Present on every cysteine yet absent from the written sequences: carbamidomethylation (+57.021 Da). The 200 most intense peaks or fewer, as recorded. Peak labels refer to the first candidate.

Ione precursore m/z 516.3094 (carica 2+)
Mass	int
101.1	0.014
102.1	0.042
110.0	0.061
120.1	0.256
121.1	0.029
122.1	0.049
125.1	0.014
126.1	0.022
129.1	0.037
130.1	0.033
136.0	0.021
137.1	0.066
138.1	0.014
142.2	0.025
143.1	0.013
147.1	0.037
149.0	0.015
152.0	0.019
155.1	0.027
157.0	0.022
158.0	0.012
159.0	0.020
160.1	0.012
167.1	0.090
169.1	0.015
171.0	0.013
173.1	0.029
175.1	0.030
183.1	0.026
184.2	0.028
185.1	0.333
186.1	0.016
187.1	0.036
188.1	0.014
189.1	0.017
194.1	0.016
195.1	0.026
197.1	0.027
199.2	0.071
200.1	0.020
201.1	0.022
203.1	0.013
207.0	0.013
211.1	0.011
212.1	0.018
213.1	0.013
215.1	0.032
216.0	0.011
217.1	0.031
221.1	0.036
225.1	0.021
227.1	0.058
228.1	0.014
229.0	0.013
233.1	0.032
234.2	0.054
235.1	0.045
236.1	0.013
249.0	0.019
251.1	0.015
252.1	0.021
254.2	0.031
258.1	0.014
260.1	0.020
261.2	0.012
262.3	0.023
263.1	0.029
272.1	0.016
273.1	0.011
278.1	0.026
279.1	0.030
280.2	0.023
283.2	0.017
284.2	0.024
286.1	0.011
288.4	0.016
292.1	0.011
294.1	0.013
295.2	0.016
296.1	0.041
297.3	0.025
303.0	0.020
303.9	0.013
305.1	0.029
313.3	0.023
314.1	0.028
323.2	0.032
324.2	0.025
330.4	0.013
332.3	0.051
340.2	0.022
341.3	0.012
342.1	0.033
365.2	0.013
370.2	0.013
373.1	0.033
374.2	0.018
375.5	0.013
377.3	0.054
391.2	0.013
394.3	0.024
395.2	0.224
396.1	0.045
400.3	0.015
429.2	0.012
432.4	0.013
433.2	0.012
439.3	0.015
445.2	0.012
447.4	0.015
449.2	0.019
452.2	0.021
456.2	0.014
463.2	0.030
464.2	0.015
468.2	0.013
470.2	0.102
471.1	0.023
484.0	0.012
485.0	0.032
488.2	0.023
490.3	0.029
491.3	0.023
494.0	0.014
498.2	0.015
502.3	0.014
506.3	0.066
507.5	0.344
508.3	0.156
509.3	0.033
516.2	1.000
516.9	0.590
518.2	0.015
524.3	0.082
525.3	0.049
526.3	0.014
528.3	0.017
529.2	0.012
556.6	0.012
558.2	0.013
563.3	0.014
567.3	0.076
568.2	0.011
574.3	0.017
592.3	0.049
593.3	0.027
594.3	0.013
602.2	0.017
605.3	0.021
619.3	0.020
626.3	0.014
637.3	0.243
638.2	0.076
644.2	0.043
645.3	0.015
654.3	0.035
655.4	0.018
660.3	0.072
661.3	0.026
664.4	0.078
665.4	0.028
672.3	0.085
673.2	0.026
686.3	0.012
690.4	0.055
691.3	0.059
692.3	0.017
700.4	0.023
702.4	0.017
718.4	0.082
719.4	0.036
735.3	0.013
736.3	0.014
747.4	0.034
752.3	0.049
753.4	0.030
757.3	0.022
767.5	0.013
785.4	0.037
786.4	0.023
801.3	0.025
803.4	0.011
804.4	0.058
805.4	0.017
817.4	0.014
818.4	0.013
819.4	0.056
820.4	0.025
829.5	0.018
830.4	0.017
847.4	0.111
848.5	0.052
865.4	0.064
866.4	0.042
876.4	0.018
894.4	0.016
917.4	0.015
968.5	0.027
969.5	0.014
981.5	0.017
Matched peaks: y1 = 185.1 | y2 = 314.1 | y4 = 524.3 | y5 = 637.3 | y6 = 752.3 | y7 = 865.4 | b3 = 395.2 | b5 = 605.3 | b6 = 718.4 | b7 = 847.4 | y1-H2O = 167.1 | b4-H2O = 490.3 | b6-H2O = 700.4 | b7-H2O = 829.5 | precursor-H2O++ = 507.5 | b3 isotope = 396.1 | y5 isotope = 638.2 | b6 isotope = 719.4 | y6 isotope = 753.4 | y7 isotope = 866.4
Best match: R(+10)LDLPIER(+10)
Assignment confidence: high
Precursor error: +0.4 ppm
Protein: CTP synthase 1 (CTPS1, P17812)
Protein's organism: Homo sapiens
Observed mass: 1030.604 Da
Residues whose order the peaks leave open: none

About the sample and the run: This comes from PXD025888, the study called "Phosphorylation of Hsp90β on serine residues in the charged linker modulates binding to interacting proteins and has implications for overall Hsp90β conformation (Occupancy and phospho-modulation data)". Organism of origin: Homo sapiens. Mass spectrometer: Orbitrap Fusion. Fragments were measured at unit resolution, so match them within 0.5 m/z.